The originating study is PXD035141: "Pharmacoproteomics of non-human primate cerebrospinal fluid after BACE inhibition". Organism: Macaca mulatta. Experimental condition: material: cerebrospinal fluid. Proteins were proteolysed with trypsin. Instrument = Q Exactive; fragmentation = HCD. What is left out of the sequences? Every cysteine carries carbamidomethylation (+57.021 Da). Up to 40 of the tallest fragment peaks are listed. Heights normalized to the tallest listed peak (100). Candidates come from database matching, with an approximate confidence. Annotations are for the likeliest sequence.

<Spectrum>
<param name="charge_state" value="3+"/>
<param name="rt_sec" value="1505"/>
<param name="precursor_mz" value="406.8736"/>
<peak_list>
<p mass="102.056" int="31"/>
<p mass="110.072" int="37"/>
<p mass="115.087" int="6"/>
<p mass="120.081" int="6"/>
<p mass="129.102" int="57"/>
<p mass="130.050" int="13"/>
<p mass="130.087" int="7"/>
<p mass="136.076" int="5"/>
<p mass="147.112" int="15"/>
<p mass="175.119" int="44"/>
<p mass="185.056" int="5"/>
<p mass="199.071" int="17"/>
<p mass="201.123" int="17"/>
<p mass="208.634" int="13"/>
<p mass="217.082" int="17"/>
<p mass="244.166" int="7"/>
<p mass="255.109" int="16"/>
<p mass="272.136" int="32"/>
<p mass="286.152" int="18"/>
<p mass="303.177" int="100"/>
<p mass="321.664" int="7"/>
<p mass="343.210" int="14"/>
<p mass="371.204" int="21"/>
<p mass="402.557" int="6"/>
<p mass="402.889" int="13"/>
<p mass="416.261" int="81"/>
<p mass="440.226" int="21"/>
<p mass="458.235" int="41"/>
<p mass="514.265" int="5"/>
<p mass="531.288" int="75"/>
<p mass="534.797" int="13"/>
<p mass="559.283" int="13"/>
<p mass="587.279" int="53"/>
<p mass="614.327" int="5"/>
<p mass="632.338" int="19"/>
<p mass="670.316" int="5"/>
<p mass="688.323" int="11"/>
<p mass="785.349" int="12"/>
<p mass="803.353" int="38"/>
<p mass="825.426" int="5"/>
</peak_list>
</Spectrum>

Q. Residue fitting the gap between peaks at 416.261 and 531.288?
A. A residue mass of 115.027, that of aspartate (D), matches the observed gap of 115.027.

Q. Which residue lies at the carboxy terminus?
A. R, arginine.

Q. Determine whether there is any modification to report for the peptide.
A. None to report.

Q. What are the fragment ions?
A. immonium E (102.056); y_1 (175.119); internal SE-H2O (199.071); y_3²⁺ (208.634); internal SE (217.082); b_2-NH3 (255.109); b_2 (272.136); y_2-NH3 (286.152); y_2 (303.177); a_3 (343.210); b_3 (371.204); y_3 (416.261); b_4-H2O (440.226); b_4 (458.235); y_4-NH3 (514.265); y_4 (531.288); a_5 (559.283); b_5 (587.279); y_5-H2O (614.327); y_5 (632.338); b_6-H2O (670.316); b_6 (688.323); b_7-H2O (785.349); b_7 (803.353)

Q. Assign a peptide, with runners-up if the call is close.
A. DRVSETDIQR (secure)

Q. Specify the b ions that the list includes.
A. b2, b3, b4, b5, b6 and b7.

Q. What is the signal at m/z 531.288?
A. Peak at m/z 531.288, assigned y_4: the last 4 residues (DIQR), charge 1+.

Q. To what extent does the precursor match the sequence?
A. The computed m/z is 406.8740; the error is therefore -0.9 ppm.

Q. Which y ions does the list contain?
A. y1, y2, y3, y4 and y5.